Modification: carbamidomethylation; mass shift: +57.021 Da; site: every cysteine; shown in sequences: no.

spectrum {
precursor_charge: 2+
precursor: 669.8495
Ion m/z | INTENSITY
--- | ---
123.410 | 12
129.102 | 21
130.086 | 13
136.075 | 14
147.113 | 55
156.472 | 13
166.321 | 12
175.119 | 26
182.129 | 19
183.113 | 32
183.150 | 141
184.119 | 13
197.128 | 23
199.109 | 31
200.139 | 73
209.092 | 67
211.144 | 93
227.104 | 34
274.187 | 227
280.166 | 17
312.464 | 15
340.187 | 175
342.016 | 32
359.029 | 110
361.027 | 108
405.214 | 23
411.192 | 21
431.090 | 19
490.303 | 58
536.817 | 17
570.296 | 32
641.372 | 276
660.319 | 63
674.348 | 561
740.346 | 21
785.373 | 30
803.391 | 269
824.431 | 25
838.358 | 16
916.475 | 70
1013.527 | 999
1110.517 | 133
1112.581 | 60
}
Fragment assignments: [(175.119, "y1"), (183.150, "internal PL-CO"), (197.128, "internal PV"), (199.109, "a2"), (209.092, "b2-H2O"), (211.144, "internal PL"), (227.104, "b2"), (274.187, "y2"), (340.187, "internal PLE"), (405.214, "b4-H2O"), (674.348, "y6"), (785.373, "y7-H2O"), (803.391, "y7"), (916.475, "y8"), (1013.527, "y9")]
Suggested sequence: EPVPLEPTSDVR, probability 99%
Elemental formula: C58H95N15O21; Cleavages seen: 7 of 11; Order taken from the database: E1-P2, P7-D10

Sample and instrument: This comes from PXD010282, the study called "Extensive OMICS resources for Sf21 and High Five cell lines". Species in the dataset: Spodoptera frugiperda and Trichoplusia ni. Digestion: trypsin. Note that fragments of known charge are reported as if singly charged.